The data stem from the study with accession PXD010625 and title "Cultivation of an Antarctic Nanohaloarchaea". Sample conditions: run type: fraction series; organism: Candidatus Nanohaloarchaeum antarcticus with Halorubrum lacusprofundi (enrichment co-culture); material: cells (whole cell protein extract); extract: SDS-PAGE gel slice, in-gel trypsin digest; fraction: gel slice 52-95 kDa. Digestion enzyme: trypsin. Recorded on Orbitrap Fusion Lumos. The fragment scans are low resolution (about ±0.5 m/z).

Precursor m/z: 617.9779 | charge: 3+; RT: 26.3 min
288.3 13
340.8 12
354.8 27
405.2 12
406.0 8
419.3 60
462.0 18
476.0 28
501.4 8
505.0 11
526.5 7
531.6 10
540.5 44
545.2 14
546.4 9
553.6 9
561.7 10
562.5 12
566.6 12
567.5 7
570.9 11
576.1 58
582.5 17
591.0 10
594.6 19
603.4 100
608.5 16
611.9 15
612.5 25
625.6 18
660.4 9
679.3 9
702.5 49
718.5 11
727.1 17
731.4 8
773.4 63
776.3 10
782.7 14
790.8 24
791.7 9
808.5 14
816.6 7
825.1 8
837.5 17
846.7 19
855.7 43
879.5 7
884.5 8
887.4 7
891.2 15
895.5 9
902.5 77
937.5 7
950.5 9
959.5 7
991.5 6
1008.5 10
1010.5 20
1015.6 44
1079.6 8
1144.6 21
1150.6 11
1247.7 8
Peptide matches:
1. AAEKNH[+57.0215]EIEAVGEELR [65%]
2. anything else [35%]
Interpreted peaks: y2 +LR = 288.3 | y4 +EE = 546.4 | y5 +G = 603.4 | y6 +V = 702.5 | y7 +A = 773.4 | y8 +E = 902.5 | y9 +I = 1015.6 | y10 +E = 1144.6 | y12 2+ +NH[+57.0215] = 727.1 | y13 2+ +K = 790.8 | y14 2+ +E = 855.7 | y14 3+ = 570.9 | y15 2+ +A = 891.2 | y15 3+ = 594.6 | b6 2+ = 354.8 | b7 +E = 837.5 | b7 2+ = 419.3 | b8 +I = 950.5 | b8 2+ = 476.0 | b9 +E = 1079.6 | b9 2+ = 540.5 | b10 +A = 1150.6 | b10 2+ = 576.1 | b11 2+ +V = 625.6 | y8-H2O = 884.5 | b9-H2O 2+ = 531.6